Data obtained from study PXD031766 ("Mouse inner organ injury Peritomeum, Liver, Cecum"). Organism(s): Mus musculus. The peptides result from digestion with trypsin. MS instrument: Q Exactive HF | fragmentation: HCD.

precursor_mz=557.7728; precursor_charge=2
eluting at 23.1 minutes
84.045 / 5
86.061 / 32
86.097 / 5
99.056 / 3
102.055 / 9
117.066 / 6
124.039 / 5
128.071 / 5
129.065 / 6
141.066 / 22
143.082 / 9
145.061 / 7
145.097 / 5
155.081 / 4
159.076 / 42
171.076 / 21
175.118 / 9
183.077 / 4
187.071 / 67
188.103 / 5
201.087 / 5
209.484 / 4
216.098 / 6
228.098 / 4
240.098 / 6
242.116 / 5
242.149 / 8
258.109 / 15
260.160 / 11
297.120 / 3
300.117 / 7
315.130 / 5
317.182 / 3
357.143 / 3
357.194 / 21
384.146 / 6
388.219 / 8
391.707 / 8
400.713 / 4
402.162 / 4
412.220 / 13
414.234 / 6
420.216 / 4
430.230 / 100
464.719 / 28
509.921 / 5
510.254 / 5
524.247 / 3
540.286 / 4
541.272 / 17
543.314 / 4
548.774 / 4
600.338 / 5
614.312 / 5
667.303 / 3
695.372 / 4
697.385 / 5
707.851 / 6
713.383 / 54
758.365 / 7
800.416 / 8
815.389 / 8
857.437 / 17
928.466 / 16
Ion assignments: 84.045: immonium E-H2O, 86.097: immonium L/I, 102.055: immonium E, 117.066: int. GS-CO, 129.065: int. AG, 143.082: int. P(ox)G-CO, 145.061: int. GS, 159.076: a2, 171.076: int. P(ox)G, 183.077: int. EA-H2O, 187.071: b2, 201.087: int. EA, 216.098: int. AGS, 240.098: b3-H2O, 242.149: y2-H2O, 258.109: b3, 260.160: y2, 297.120: b4-H2O, 315.130: b4, 317.182: y3, 357.194: y7++, 391.707: y8-H2O++, 400.713: y8++, 402.162: b5, 412.220: y4-H2O, 420.216: y9-H2O++, 430.230: y4, 543.314: y5, 600.338: y6, 667.303: b8-H2O, 713.383: y7, 800.416: y8, 857.437: y9, 928.466: y10
Candidate sequences:
* GEAGSP(ox)GIP(ox)GP(ox)K (75%)